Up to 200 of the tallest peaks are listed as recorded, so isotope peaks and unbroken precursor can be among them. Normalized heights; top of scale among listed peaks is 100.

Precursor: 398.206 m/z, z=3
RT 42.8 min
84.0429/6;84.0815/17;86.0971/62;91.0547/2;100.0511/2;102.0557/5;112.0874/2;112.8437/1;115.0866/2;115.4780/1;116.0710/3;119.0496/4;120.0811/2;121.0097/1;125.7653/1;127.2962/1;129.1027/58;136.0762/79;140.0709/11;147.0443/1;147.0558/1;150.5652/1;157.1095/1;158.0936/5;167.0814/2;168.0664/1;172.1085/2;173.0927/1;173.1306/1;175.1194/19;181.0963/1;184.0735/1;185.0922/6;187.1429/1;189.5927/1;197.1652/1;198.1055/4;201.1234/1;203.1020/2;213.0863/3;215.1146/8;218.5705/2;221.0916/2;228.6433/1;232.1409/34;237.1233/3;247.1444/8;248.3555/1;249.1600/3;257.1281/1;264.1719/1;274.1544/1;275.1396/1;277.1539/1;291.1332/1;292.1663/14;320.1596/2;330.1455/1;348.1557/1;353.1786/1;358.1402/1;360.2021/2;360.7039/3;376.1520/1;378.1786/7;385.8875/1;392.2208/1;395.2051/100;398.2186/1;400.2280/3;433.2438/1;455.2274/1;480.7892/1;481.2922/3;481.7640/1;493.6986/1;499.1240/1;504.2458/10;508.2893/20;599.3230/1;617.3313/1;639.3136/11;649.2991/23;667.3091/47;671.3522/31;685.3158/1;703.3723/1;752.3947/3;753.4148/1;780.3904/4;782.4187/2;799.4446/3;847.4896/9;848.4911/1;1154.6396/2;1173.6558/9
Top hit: ETYKYLYGR
Confidence: 99%
Molecular formula: C56H81N13O16; Matched intensity: 71%; Cleavages seen: 7 of 8; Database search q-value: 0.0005; Neutral mass: 1191.596 Da
Assignments: Imm-K-NH3 84.0815, Imm-L/I 86.0971, a1 102.0557, Imm-R-NH3 112.0874, Imm-Y 136.0762, y1-H2O 157.1095, y1-NH3 158.0936, y1 175.1194, y3-NH3²⁺ 189.5927, y3²⁺ 198.1055, a2 203.1020, b2-H2O 213.0863, y2-NH3 215.1146, int. YG 221.0916, y2 232.1409, int. YL-CO 249.1600, int. YK-CO 264.1719, int. YL 277.1539, int. YK 292.1663, b3-H2O 376.1520, y3-NH3 378.1786, y3 395.2051, y6²⁺ 400.2280, int. YKY 455.2274, y7²⁺ 481.7640, b4-H2O 504.2458, y4 508.2893, b5-H2O 667.3091, y5 671.3522, b5 685.3158, b6-H2O 780.3904, y6-NH3 782.4187, y6 799.4446

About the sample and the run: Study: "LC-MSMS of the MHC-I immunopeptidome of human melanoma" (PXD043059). Species of origin: Homo sapiens. Conditions of this sample: extract: MHC class I immunoprecipitated peptides. No protease step here; the peptides were measured undigested. The instrument used was orbitrap.